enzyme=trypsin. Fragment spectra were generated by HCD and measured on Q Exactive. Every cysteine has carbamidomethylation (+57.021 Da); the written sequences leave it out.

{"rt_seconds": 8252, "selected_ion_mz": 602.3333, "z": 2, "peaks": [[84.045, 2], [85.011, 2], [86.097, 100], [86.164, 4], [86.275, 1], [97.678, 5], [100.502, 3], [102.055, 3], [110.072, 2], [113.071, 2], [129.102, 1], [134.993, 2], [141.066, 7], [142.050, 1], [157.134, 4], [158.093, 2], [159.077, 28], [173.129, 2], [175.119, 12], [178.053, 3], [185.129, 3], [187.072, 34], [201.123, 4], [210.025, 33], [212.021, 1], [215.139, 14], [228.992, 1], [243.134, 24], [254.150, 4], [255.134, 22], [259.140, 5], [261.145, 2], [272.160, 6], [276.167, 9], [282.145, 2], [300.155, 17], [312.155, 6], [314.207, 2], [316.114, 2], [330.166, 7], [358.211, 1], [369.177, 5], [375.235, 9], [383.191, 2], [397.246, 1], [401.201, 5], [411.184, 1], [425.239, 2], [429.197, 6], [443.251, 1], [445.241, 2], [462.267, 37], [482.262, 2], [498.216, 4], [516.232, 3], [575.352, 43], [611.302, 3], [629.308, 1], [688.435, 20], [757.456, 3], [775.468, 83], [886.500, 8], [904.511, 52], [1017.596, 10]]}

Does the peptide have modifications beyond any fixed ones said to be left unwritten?
Yes, as follows: deamidation on N1.

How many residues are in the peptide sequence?
Length: 11 residues.

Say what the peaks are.
y1 (175.119), y2 (276.167), y3 (375.235), y4 (462.267), y5 (575.352), y6 (688.435), y7 (775.468), y8 (904.511), y9 (1017.596), b2 (187.072), b3 (300.155), b4 (429.197), b5 (516.232), y1-17 (158.093), y2-17 (259.140), y3-17 (358.211), y4-17 (445.241), y7-18 (757.456), y8-18 (886.500), b3-18 (282.145), b4-18 (411.184), b5-18 (498.216), b6-18 (611.302), a2 (159.077), a3 (272.160), a4 (401.201), internal-AL-28 (157.134), internal-SL-28 (173.129), internal-AL (185.129), internal-SL (201.123), internal-LE-28 (215.139), internal-LE (243.134), internal-LES-18 (312.155), internal-SLL (314.207), internal-LES (330.166), internal-LESL (443.251), E-18 immonium (84.045), L/I immonium (86.097), E immonium (102.055)

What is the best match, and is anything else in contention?
#1 N(deam)ALESLLSVTR (99%)